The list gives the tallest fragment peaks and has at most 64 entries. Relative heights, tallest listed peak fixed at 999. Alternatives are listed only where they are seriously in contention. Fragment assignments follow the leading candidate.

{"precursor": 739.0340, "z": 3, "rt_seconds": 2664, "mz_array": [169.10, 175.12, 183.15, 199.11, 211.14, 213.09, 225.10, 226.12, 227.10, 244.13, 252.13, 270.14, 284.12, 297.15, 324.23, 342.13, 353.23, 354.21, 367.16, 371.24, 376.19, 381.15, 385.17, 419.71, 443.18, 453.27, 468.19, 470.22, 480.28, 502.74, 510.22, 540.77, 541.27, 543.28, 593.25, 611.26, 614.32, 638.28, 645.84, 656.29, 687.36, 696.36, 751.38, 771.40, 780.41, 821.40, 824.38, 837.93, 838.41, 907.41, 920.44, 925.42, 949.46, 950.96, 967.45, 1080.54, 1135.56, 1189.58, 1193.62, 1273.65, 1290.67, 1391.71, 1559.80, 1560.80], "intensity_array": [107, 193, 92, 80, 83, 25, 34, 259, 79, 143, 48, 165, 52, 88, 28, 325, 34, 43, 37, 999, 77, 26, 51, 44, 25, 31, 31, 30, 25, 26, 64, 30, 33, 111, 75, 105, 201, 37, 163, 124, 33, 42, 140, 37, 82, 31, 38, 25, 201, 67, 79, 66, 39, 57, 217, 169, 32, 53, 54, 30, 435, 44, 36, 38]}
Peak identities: internal PA = 169.10, y1 = 175.12, internal PI-CO = 183.15, internal TP = 199.11, internal PI = 211.14, internal DP = 213.09, internal SH = 225.10, internal PE = 227.10, internal DK = 244.13, internal PAT-H2O = 252.13, internal PAT = 270.14, internal DPA = 284.12, b3-H2O = 297.15, internal PII = 324.23, internal PED = 342.13, y3-H2O = 353.23, y3-NH3 = 354.21, y3 = 371.24, y7++ = 376.19, internal HAGD = 381.15, internal DPAT = 385.17, y8++ = 419.71, internal PIIE = 453.27, internal DKPE = 470.22, internal PATPI = 480.28, b10-H2O++ = 502.74, internal PEDPA = 510.22, y10++ = 540.77, y5 = 543.28, internal PEDPAT = 611.26, y6 = 614.32, b6-H2O = 638.28, y12++ = 645.84, b6 = 656.29, y13-H2O++ = 687.36, y13++ = 696.36, y7 = 751.38, y15-H2O++ = 771.40, y15++ = 780.41, b8 = 824.38, y16++ = 837.93, y8 = 838.41, b9-H2O = 907.41, b9 = 925.42, y18++ = 950.96, y9 = 967.45, y10 = 1080.54, b11 = 1135.56, y11 = 1193.62, y12-NH3 = 1273.65, y12 = 1290.67, y13 = 1391.71, y15 = 1559.80, y15 isotope = 1560.80
Matches:
  ADKPEDPATPIIESHAGDPVR, 0.99
Modifications: none
Intensity explained: 89%
Cleavages seen: 14 of 20
Source protein: Plastocyanin-like domain-containing protein (NITMOv2_3660, A0A0K2GHG0)
Location: 1478-1498
Protein's organism: Nitrospira moscoviensis
Residues the ladder does not order: A1-K3, P4-E5, P7-A8, G17-D18, P19-V20

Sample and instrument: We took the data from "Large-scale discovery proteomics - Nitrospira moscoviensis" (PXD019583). The origin of the sample is Nitrospira moscoviensis. Conditions of this sample: run type: fraction series; strain: M-1; genome: NZ_CP011801.1; material: cells; medium: NOB mineral salts medium with nitrite; setting: membrane bioreactor, steady state; extract: soluble protein fraction, high pH reversed-phase fractionated; fraction: high pH fraction 2. Protease: trypsin. The peptides were measured on Q Exactive.